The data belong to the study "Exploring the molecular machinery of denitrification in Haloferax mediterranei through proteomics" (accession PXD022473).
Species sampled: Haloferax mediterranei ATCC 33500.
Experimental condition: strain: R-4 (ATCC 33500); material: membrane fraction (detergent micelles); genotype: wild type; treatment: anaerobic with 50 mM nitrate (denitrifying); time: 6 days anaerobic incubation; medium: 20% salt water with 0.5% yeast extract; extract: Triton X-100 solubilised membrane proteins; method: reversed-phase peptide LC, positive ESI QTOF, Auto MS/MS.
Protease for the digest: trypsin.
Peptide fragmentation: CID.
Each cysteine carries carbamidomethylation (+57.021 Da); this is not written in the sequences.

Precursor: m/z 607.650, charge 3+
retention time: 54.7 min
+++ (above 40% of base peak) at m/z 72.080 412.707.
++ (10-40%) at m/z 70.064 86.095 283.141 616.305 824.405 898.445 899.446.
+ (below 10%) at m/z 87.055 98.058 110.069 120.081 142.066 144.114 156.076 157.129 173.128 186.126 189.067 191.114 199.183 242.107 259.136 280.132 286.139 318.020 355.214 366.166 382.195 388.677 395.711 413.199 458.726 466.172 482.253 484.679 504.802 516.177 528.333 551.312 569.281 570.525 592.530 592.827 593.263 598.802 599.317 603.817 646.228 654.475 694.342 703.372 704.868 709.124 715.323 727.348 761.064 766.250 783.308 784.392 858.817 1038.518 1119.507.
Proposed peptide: HTYTIPANVPGTHLYH (0.60)
Fragment assignments:
imm(P): 70.064
imm(V): 72.080
imm(L/I): 86.095
imm(N): 87.055
imm(H): 110.069
y1: 156.076
internal-PAN: 283.141
internal-TYT: 366.166
y7(2+): 412.707
y4: 569.281
b5: 616.305
y6: 727.348
b7: 784.392
y7: 824.405
b8: 898.445
b8 isotope: 899.446